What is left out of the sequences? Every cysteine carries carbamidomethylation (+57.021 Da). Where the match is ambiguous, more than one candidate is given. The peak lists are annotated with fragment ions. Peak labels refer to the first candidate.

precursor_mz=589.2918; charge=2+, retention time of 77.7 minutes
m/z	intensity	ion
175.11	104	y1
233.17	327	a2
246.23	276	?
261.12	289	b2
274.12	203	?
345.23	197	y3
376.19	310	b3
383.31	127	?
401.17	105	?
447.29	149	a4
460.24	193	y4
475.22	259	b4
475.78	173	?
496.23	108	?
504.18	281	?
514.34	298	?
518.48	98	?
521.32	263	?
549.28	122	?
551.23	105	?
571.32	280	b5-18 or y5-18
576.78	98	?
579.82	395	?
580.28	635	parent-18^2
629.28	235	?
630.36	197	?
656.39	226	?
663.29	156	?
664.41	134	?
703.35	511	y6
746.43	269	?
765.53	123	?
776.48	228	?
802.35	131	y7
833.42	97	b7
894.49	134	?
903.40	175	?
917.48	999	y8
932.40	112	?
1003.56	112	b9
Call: LFDVNEDGLR 0.99
PTMs: none | Calculated mass: 1176.5775 Da | Mass error: -7.2 ppm | Explained intensity: 50% | Cleavages seen: 6 of 9 | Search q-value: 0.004 | Taxon: Prymnesium parvum

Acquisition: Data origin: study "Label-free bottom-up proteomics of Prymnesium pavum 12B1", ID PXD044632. Species of origin: Prymnesium parvum. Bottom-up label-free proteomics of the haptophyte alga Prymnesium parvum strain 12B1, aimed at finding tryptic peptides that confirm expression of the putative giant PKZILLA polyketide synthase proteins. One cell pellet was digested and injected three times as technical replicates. The sample: strain: 12B1; material: lyophilized cell pellet; extract: tryptic peptides (urea/SDS lysate). Digestion enzyme: trypsin. Spectra were recorded on Orbitrap Fusion using CID fragmentation. Fragments were measured at unit resolution, so match them within 0.5 m/z.